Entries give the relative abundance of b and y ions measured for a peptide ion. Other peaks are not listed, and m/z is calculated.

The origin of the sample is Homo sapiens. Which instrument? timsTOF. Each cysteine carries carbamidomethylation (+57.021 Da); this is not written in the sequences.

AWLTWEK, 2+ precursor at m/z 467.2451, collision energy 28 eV
- 258.124 : 152 b2
- 276.155 : 253 y2
- 371.208 : 404 b3
- 462.235 : 261 y3
- 472.255 : 348 b4
- 563.282 : 536 y4
- 658.335 : 135 b5
- 676.366 : 999 y5
- 862.446 : 255 y6

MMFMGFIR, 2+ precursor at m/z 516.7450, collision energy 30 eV
- 263.088 : 696 b2
- 288.203 : 696 y2
- 435.271 : 605 y3
- 492.293 : 545 y4
- 623.333 : 373 y5
- 770.402 : 969 y6
- 901.442 : 999 y7

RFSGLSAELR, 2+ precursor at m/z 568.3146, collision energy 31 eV
- 391.209 : 650 b3
- 448.230 : 399 b4
- 561.314 : 388 b5
- 688.399 : 813 y6
- 719.383 : 431 b7
- 745.420 : 999 y7
- 848.426 : 491 b8
- 961.510 : 213 b9
- 979.521 : 835 y9